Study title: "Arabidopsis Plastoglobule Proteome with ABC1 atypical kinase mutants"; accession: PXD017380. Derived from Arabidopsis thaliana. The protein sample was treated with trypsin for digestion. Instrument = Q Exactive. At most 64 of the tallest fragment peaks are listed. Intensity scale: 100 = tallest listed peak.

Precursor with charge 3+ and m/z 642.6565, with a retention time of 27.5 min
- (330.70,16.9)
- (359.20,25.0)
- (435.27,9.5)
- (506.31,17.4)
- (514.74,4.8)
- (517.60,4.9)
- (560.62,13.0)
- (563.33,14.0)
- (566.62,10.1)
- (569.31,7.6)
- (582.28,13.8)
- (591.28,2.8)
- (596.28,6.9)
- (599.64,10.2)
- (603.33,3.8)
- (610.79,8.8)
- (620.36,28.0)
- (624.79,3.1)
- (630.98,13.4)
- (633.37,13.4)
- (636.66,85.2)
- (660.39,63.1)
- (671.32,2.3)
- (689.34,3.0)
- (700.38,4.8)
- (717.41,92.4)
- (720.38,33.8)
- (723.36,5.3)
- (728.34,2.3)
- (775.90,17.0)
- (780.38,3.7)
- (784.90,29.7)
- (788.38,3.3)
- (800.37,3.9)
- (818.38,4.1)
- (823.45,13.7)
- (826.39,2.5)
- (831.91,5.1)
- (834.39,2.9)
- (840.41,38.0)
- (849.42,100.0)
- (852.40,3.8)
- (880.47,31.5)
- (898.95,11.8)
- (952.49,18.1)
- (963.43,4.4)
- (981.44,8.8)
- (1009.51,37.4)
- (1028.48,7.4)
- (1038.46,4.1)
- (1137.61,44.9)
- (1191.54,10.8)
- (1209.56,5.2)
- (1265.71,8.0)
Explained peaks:
y(3) +FIR 435.27
y(4) +A 506.31
y(5) +N 620.36
y(6) +P 717.41
y(7) +Y 880.47
y(8) +E 1009.51
y(9) +K 1137.61
y(9)++ 569.31
y(10) +K 1265.71
y(10)++ 633.37
y(11)++ +C[Propionamide] 720.38
y(12)++ +E 784.90
y(13)++ +E 849.42
y(13)+++ 566.62
y(14)++ +V 898.95
y(14)+++ 599.64
b(9) 1209.56
y(5)-NH3 603.33
y(6)-NH3 700.38
y(12)-H2O++ 775.90
y(13)-H2O++ 840.41
b(8)-H2O 1028.48
b(8)-H2O++ 514.74
b(9)-H2O 1191.54
b(9)-H2O++ 596.28
precursor-H2O+++ 636.66
Call: EVEEC[Propionamide]KKEYPNAFIR
Est. probability: 0.90
Theoretical neutral mass: 1924.9353 Da | Precursor mass error: +6.4 ppm | Share of listed intensity explained: 71% | Bonds covered: 12 of 14 | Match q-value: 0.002 | Taxon: Arabidopsis thaliana | Precursor neutral mass: 1924.948 Da